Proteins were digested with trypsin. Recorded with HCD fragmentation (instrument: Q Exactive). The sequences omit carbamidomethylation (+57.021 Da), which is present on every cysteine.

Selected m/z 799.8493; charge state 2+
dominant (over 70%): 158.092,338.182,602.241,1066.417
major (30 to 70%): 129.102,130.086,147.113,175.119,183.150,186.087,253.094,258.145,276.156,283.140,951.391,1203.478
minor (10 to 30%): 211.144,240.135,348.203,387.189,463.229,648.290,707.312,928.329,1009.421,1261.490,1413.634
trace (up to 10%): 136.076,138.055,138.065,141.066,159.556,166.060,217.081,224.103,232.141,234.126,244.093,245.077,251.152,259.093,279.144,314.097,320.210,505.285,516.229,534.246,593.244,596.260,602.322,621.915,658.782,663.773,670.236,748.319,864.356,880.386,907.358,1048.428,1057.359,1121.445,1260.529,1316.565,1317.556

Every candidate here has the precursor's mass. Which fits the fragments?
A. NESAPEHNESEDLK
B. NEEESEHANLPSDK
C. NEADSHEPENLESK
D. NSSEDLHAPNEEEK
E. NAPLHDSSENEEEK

Best fit: E
Matched b and y ions stand at 2 for A, 2 for B, 2 for C, 4 for D and 15 for E.

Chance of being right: 99%
What each peak is: 129.102 -> y1-H2O; 130.086 -> y1-NH3; 147.113 -> y1; 158.092 -> a2; 183.150 -> int. PL-CO; 186.087 -> b2; 211.144 -> int. PL; 217.081 -> int. SE; 244.093 -> int. EN; 251.152 -> int. LH; 253.094 -> int. HD; 258.145 -> y2-H2O; 259.093 -> int. EE; 276.156 -> y2; 283.140 -> b3; 348.203 -> int. PLH; 387.189 -> y3-H2O; 463.229 -> int. PLHD; 516.229 -> y4-H2O; 534.246 -> y4; 593.244 -> y10-H2O++; 602.241 -> y10++; 648.290 -> y5; 658.782 -> y11++; 707.312 -> y12++; 864.356 -> y7; 951.391 -> y8; 1048.428 -> b10-NH3; 1066.417 -> y9; 1203.478 -> y10; 1316.565 -> y11; 1413.634 -> y12